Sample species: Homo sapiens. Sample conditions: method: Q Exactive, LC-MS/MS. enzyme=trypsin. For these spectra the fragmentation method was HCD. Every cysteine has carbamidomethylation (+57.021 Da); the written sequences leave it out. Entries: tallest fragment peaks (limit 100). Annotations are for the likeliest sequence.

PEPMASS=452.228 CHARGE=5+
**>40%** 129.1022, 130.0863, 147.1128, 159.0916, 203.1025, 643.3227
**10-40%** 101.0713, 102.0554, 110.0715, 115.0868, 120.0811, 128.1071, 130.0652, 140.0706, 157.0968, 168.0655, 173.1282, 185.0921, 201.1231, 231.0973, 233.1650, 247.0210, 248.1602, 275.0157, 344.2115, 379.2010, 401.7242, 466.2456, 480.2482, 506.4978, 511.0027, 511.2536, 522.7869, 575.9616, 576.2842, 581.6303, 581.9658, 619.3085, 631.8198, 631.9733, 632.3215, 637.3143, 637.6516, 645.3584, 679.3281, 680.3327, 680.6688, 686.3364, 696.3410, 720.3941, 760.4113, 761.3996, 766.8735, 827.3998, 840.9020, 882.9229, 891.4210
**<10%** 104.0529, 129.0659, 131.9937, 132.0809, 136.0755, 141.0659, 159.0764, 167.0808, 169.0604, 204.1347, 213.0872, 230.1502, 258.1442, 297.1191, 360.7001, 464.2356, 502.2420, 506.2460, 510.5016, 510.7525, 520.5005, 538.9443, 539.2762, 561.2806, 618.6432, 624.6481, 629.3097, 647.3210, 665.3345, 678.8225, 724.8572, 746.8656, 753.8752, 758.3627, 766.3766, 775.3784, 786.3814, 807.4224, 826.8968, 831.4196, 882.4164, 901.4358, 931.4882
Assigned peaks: 147.1128 y1 | 248.1602 y2 | 379.2010 y3 | 480.2482 y4 | 665.3345 y10(2+) | 538.9443 y12(3+) | 581.6303 y13(3+) | 643.3227 y15(3+) | 686.3364 y16(3+) | 201.1231 b2 | 129.1022 y1-H2O | 130.0863 y1-NH3 | 230.1502 y2-H2O | 173.1282 a2 | 101.0713 immonium Q | 102.0554 immonium E | 104.0529 immonium M | 110.0715 immonium H | 159.0916 immonium W | 539.2762 y12(3+) iso1 | 581.9658 y13(3+) iso1
Best match: VTEGQQERLERQHWTMTK, 0.99
Mods: none
Chemical formula: C95H153N31O31S
Explained intensity: 36%
Source protein: Transcription intermediary factor 1-beta (TRIM28, Q13263)
Residues: 320-337
Organism: Homo sapiens
Neutral mass: 2256.104 Da
Order not shown by the fragments: V1-T2, G4-Q5, E7-R8, L9-W14